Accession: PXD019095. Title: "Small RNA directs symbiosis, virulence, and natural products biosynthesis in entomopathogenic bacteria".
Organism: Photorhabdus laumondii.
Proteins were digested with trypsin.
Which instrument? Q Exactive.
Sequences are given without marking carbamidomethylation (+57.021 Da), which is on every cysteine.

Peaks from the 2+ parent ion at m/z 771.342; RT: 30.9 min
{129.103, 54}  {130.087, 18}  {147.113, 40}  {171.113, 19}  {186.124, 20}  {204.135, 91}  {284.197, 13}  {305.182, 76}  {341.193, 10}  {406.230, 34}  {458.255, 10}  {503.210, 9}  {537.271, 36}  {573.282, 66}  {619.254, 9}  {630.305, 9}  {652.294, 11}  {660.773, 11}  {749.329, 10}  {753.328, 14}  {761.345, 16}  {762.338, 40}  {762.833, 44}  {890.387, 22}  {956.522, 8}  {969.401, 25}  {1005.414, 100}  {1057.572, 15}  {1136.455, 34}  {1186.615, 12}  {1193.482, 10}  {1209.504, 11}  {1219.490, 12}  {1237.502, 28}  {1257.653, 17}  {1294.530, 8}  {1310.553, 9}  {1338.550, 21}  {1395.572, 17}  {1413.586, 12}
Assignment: RGMIDGMEDMTTGK
Conf.: near certain, 99%
Formula: C60H104N18O23S3
Calculated monoisotopic mass: 1540.6684 Da
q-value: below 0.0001
Protein match: Elongation factor G (fusA, Q7N9B2)
Position in protein: 636-649
Organism: Photorhabdus laumondii
Measured neutral mass: 1540.669 Da
Order not shown by the fragments: R1-I4
Fragment matches: 129.10 is y1-H2O; 130.09 is y1-NH3; 147.11 is y1; 186.12 is y2-H2O; 204.14 is y2; 305.18 is y3; 406.23 is y4; 458.26 is b4; 503.21 is b9 2+; 537.27 is y5; 573.28 is b5; 619.25 is b11 2+; 630.31 is b6; 652.29 is y6; 660.77 is b12-H2O 2+; 761.35 is b7; 762.34 is precursor-H2O 2+; 762.83 is precursor-NH3 2+; 890.39 is b8; 969.40 is y9; 1005.41 is b9; 1136.46 is b10; 1209.50 is a11; 1219.49 is b11-H2O; 1237.50 is b11; 1310.55 is y12-H2O; 1338.55 is b12; 1395.57 is b13